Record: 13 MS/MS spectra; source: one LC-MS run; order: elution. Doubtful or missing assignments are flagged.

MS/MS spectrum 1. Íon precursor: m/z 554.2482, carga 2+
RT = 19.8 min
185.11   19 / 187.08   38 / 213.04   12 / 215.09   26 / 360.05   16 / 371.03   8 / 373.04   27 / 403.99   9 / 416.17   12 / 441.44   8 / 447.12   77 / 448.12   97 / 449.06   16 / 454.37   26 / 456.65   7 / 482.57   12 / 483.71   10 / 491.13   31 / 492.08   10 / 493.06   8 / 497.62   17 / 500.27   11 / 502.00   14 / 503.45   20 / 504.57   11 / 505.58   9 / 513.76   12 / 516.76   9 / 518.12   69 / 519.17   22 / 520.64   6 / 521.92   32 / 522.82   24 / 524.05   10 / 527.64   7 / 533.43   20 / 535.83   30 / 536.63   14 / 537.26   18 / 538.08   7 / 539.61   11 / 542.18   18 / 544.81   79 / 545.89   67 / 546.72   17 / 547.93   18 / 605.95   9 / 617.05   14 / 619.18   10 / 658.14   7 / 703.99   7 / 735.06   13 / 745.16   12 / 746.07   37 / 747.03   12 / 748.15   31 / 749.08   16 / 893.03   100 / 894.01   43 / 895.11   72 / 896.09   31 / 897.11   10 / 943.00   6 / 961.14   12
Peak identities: 373.04 [y3]; 502.00 [y4]; 617.05 [y5]; 746.07 [y6]; 893.03 [y7]; 447.12 [y7^2]; 215.09 [b2]; 491.13 [b4]; 605.95 [b5]; 735.06 [b6]; 961.14 [b8]; 943.00 [b8-H2O]; 187.08 [a2]; 544.81 [prec-H2O^2]; 492.08 [b4+i]; 747.03 [y6+i]; 894.01 [y7+i]
First choice: TLM[+15.9949]EDEPEK, 0.99

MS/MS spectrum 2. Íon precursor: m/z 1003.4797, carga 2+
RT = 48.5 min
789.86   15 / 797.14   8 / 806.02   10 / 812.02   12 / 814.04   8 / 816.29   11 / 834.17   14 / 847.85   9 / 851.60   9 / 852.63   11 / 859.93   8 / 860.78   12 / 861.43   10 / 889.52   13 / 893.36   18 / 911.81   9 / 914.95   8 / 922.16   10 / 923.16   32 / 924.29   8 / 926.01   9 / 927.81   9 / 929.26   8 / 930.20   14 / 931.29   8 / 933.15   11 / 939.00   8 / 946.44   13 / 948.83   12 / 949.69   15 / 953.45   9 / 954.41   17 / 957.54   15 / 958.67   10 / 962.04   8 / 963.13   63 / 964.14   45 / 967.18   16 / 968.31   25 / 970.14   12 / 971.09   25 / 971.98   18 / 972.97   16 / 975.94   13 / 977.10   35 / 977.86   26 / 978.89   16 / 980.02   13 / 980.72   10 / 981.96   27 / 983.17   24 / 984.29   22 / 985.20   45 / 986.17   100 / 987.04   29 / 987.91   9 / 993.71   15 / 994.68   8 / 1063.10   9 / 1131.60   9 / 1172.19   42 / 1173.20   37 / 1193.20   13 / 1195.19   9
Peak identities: 816.29 [b8-H2O]
First choice: ALIDSC[+57.0215]SSPGDLSSEQAIR, 0.65

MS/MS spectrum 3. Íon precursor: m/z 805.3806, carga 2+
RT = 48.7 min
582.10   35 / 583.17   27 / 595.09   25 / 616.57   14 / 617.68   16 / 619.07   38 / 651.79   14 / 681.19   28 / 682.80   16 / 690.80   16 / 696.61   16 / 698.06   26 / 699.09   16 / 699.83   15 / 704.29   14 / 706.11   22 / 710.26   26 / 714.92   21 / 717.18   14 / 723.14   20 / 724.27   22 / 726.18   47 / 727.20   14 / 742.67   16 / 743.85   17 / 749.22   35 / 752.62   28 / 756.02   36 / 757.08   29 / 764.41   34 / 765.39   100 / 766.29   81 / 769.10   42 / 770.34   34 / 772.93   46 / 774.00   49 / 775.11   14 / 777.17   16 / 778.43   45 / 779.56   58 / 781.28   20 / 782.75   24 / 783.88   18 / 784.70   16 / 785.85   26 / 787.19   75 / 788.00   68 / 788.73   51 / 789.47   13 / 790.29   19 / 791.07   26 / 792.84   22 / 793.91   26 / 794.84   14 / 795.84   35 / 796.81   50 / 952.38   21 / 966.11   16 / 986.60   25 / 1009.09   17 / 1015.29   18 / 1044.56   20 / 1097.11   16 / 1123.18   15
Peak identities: 582.10 [y4]; 681.19 [y5]; 796.81 [prec-H2O^2]
First choice: ASQLEDGDIVC[+57.0215]FQK, 0.90

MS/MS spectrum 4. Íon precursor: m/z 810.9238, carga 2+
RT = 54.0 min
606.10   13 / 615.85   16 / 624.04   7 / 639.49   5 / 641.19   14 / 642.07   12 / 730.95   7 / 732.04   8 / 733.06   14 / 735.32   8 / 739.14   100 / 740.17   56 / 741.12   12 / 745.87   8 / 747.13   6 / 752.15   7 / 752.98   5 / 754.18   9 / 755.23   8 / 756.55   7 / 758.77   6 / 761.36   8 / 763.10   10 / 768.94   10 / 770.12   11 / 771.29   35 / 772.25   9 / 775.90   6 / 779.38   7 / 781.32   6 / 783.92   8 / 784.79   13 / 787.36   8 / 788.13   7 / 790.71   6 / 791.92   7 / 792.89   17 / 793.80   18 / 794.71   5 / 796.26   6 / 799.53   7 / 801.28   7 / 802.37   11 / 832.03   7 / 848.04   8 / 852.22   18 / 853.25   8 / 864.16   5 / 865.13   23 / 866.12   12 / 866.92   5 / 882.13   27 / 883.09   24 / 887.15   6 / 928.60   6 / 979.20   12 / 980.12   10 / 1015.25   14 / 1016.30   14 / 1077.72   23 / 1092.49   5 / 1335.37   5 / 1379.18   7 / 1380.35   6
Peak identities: 642.07 [y5]; 739.14 [y6]; 852.22 [y7]; 1015.25 [y8]; 754.18 [y12^2]; 606.10 [b5]; 882.13 [b7]; 979.20 [b8]; 624.04 [y5-H2O]; 752.15 [b6-NH3]; 864.16 [b7-H2O]; 865.13 [b7-NH3]; 740.17 [y6+i]; 853.25 [y7+i]; 866.12 [b7-NH3+i]
First choice: LQSNYYIPEQLPR, 0.90

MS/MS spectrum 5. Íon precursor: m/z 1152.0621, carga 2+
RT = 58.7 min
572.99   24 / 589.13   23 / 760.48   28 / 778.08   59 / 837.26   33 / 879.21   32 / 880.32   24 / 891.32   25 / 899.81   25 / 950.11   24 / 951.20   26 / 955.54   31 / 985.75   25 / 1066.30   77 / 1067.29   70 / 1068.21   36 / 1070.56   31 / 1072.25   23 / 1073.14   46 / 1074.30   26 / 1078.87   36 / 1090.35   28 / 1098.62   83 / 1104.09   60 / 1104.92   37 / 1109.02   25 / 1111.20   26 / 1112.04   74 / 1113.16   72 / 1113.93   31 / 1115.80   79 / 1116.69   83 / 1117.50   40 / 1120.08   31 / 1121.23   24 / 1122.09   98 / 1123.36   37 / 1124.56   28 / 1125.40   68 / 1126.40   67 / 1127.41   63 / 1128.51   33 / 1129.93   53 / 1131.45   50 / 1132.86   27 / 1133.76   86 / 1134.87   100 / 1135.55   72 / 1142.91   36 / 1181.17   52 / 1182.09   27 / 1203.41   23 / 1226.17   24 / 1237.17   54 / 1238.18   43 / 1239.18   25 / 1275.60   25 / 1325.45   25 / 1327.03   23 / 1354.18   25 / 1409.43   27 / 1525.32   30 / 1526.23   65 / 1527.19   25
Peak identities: 589.13 [y5]; 837.26 [y7]; 1066.30 [y10]; 1181.17 [y11]; 1525.32 [y15]; 778.08 [b8]; 879.21 [b9]; 950.11 [b10]; 1122.09 [b12]; 1237.17 [b13]; 891.32 [y8-NH3]; 1142.91 [prec-H2O^2]; 1182.09 [y11+i]; 1238.18 [b13+i]
First choice: HAGDLGNITAGDDGTATFTIIDK, 0.90

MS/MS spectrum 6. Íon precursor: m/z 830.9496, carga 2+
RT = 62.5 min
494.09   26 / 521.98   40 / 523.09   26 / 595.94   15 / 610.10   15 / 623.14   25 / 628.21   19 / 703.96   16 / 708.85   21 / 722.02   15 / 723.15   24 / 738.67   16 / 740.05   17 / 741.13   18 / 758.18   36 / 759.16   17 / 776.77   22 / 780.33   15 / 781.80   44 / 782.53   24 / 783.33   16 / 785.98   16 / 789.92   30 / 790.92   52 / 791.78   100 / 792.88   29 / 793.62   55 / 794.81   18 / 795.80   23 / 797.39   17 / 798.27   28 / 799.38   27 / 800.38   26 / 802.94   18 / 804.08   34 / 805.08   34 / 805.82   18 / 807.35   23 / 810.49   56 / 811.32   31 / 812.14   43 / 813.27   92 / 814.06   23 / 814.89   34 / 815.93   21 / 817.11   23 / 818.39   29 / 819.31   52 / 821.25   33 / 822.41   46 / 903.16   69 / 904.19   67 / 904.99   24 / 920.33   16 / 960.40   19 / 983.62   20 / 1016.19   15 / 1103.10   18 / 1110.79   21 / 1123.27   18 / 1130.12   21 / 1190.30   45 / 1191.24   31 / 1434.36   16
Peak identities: 494.09 [y4]; 983.62 [b10]; 628.21 [b7-NH3]
First choice: AGTVTTNIPQAIAEFK, 0.90

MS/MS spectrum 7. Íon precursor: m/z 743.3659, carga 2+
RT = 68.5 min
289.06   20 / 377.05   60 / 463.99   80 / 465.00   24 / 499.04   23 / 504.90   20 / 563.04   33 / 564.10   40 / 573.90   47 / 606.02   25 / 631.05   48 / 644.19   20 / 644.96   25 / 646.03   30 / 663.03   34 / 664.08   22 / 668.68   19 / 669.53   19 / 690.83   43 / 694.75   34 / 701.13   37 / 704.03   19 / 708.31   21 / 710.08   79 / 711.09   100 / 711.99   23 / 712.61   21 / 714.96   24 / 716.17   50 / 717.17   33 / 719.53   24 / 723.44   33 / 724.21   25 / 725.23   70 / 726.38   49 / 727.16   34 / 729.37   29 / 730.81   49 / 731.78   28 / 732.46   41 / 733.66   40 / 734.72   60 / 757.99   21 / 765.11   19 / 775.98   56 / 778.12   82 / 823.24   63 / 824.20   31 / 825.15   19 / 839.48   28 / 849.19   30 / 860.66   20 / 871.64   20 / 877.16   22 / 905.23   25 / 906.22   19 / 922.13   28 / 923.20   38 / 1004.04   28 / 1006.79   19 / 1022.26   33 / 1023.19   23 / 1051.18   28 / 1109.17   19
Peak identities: 377.05 [y3]; 463.99 [y4]; 563.04 [y5]; 710.08 [y6]; 823.24 [y7]; 922.13 [y8]; 1051.18 [y9]; 564.10 [b5]; 663.03 [b6]; 923.20 [b8]; 1022.26 [b9]; 905.23 [b8-H2O or y8-NH3]; 465.00 [y4+i]; 824.20 [y7+i]; 1023.19 [b9+i]
First choice: ESAFEVIFVSSDR, 0.99

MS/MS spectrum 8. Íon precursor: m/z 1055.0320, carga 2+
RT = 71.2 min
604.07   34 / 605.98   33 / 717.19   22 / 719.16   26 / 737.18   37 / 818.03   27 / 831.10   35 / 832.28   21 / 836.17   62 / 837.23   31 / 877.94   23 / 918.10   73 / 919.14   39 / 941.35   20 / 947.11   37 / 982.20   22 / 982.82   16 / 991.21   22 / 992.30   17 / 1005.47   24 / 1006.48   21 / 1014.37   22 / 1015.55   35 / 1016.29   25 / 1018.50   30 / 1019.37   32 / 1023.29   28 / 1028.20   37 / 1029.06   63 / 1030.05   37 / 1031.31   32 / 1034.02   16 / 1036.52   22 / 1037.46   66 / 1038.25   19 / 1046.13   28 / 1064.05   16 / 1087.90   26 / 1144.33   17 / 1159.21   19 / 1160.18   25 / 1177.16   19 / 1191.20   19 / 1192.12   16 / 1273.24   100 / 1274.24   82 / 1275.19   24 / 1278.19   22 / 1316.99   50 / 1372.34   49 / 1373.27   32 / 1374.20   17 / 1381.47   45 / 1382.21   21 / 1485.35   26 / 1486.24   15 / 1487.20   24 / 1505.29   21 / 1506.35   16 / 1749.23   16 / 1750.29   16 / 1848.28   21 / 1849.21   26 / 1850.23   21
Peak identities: 604.07 [y5]; 717.19 [y6]; 831.10 [y7]; 918.10 [y8]; 1159.21 [y10]; 1273.24 [y11]; 1372.34 [y12]; 1485.35 [y13]; 737.18 [b6]; 836.17 [b7]; 1191.20 [b10]; 1278.19 [b11]; 1505.29 [b13]; 605.98 [b5-H2O]; 719.16 [b6-H2O]; 818.03 [b7-H2O]; 832.28 [y7+i]; 837.23 [b7+i]; 919.14 [y8+i]; 1192.12 [b10+i]; 1274.24 [y11+i]; 1373.27 [y12+i]; 1486.24 [y13+i]; 1506.35 [b13+i]
First choice: ELM[+15.9949]AYLVNLQSNLDEVNK, 0.99

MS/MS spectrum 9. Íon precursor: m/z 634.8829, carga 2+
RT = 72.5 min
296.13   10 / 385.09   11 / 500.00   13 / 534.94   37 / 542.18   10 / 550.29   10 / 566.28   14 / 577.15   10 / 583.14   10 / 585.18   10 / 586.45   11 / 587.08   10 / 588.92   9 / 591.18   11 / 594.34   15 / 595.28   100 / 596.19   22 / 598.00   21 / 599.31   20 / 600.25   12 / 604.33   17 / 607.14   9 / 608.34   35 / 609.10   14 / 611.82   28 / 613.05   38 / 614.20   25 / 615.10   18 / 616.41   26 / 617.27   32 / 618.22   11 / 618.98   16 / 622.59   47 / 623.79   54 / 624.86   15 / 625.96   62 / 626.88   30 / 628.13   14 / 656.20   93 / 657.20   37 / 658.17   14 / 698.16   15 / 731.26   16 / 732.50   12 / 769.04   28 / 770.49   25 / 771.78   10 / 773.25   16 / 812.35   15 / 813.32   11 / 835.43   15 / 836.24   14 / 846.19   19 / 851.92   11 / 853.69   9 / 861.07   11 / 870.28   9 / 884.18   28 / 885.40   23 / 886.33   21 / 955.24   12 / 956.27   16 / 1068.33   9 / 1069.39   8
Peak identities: 656.20 [y6]; 884.18 [y8]; 955.24 [y9]; 1068.33 [y10]; 534.94 [y10^2]; 385.09 [b4]; 500.00 [b5]; 613.05 [b6]; 585.18 [y11^2 or a6]; 625.96 [prec-H2O^2]; 657.20 [y6+i]
First choice: VTIADLPSILAR, 0.99

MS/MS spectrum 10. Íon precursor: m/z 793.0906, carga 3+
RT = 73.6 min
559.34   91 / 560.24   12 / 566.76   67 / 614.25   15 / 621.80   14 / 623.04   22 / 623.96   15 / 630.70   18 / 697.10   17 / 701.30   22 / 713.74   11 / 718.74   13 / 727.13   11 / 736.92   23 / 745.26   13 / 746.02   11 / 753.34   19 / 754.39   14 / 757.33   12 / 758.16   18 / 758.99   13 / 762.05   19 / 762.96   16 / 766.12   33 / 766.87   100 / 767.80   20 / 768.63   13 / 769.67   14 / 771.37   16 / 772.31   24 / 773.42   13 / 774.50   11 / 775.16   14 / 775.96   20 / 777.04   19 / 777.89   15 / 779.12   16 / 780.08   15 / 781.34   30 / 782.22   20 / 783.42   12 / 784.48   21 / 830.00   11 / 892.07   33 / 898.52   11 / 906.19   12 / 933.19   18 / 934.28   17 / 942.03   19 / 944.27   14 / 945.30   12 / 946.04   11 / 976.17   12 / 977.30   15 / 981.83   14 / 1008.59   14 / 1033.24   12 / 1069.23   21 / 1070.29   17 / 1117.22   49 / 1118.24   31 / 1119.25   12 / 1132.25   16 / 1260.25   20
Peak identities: 736.92 [y7]; 933.19 [y9]; 1117.22 [y11]; 559.34 [y11^2]; 623.04 [y12^2]; 701.30 [y14^2]; 944.27 [y19^2]; 976.17 [b10]; 1033.24 [b11]; 1132.25 [b12]; 1260.25 [b13]; 630.70 [b13^2]; 771.37 [b16^2]; 1118.24 [y11+i]
First choice: ATIGFSGTQLGVQPSPVVAAFSSR, 0.90

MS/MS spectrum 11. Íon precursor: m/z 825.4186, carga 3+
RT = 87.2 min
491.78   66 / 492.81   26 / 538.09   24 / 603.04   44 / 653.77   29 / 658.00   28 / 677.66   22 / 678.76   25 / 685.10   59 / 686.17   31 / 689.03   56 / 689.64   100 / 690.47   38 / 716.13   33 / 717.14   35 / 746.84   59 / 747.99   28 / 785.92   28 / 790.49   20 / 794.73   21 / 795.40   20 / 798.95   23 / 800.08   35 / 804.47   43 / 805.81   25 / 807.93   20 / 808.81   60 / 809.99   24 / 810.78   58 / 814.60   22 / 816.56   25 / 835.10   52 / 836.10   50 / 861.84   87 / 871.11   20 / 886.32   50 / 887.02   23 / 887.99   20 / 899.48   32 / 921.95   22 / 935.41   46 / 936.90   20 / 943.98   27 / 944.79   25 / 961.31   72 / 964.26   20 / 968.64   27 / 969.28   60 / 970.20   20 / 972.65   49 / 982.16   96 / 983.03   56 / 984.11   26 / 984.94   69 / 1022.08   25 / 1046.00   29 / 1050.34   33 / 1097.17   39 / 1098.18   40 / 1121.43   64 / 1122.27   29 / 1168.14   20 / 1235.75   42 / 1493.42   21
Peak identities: 538.09 [y4]; 685.10 [y5]; 982.16 [y8]; 1097.17 [y9]; 1168.14 [y10]; 677.66 [y12^2]; 835.10 [b7]; 1050.34 [b9]; 1121.43 [b10]; 653.77 [b12^2]; 689.64 [b13^2]; 746.84 [b14^2]; 795.40 [b15^2]; 969.28 [b18^2]; 964.26 [y8-H2O]; 886.32 [b17-H2O^2]; 686.17 [y5+i]; 983.03 [y8+i]; 1122.27 [b10+i]
First choice: IPLPEWVSQAGQADPSIFFTDR, 0.90

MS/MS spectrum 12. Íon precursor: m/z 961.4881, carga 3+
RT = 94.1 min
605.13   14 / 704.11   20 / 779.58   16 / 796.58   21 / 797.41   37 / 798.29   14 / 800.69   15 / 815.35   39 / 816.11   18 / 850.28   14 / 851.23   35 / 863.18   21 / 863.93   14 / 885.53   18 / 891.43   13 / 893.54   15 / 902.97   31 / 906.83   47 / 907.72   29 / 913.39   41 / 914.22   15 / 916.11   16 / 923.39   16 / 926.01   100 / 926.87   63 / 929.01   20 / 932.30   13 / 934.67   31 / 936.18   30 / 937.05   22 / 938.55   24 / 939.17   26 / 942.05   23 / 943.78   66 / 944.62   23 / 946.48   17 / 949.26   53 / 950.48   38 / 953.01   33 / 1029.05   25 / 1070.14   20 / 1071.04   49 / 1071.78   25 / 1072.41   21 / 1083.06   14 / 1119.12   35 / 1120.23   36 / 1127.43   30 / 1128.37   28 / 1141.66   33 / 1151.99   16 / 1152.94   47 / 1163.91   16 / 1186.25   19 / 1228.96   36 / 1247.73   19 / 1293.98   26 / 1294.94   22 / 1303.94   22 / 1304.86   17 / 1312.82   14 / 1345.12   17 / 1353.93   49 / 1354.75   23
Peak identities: 891.43 [b8]; 779.58 [b14^2]; 815.35 [b15^2]; 906.83 [b17^2]; 1071.04 [b20^2]; 1152.94 [b21^2]; 1353.93 [b25^2]
First choice: YGQVISENVEPVNQAALSQLYSTLTSA, 0.60

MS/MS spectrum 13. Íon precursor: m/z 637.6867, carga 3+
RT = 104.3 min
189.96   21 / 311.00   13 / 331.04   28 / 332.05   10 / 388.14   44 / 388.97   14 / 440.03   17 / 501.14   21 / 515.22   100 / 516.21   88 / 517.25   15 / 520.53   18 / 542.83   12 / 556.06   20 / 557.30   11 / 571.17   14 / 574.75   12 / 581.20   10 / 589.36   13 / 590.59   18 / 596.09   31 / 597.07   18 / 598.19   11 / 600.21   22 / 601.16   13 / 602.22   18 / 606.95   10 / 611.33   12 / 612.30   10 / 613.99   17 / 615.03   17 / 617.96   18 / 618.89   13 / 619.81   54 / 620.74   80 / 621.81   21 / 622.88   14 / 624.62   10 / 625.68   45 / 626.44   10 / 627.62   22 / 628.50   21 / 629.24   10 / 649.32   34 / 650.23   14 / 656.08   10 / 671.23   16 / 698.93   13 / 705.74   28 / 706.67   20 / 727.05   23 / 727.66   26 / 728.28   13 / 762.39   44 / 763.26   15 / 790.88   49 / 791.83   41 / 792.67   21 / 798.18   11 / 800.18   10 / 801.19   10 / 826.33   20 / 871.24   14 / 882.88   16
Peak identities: 331.04 [y3]; 388.14 [y4]; 501.14 [y5]; 600.21 [y6]; 671.23 [y7]; 800.18 [y8]; 649.32 [y13^2]; 698.93 [y14^2]; 798.18 [b8]; 520.53 [b10^2]; 556.06 [b11^2]; 620.74 [b12^2]; 656.08 [b13^2]; 705.74 [b14^2]; 762.39 [b15^2]; 790.88 [b16^2]; 826.33 [b17^2]; 311.00 [b3-H2O]; 440.03 [b4-H2O]; 596.09 [b6-H2O]; 613.99 [y12^2 or b6]; 388.97 [y4+i]
First choice: EAQEGVAIEIAEAVIGALK, 0.75 / EAQEGVALEIAEAVLGALK, 0.20
Leucine and isoleucine cannot be told apart here.

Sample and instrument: The peptides result from digestion with trypsin. Spectra were acquired by CID fragmentation. Fragment tolerance: 0.5 m/z.